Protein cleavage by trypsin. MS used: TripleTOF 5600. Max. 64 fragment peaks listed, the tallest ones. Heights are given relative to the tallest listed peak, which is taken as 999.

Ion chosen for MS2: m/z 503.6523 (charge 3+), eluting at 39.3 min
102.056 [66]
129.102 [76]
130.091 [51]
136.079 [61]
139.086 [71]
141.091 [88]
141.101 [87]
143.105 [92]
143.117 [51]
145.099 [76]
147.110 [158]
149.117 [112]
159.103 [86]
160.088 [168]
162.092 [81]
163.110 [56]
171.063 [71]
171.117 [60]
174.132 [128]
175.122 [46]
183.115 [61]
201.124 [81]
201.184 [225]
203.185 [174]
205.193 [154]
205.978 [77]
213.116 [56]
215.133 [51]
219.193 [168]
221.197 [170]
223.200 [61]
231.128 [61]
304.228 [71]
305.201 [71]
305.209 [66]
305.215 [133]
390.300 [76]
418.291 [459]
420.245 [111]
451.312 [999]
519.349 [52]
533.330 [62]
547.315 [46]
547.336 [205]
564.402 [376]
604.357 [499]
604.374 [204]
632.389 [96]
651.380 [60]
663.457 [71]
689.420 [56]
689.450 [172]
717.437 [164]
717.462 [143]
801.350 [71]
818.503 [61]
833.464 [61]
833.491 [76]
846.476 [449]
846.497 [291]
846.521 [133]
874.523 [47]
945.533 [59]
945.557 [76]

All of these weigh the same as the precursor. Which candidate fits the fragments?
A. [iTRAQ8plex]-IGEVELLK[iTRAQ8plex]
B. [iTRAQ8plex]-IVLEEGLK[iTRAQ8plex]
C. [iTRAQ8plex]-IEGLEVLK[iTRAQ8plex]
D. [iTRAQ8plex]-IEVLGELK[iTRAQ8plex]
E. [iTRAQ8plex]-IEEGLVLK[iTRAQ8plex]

Answer: C
Matched b and y ions: 5 for A, 4 for B, 8 for C, 5 for D and 6 for E.

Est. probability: 0.99
Fragment annotation: [(451.312, "y1"), (564.402, "y2"), (663.457, "y3"), (418.291, "b1"), (547.336, "b2"), (604.357, "b3"), (717.437, "b4"), (846.497, "b5"), (945.557, "b6"), (390.300, "a1"), (519.349, "a2"), (689.450, "a4"), (102.056, "imm E"), (305.209, "intact tag")]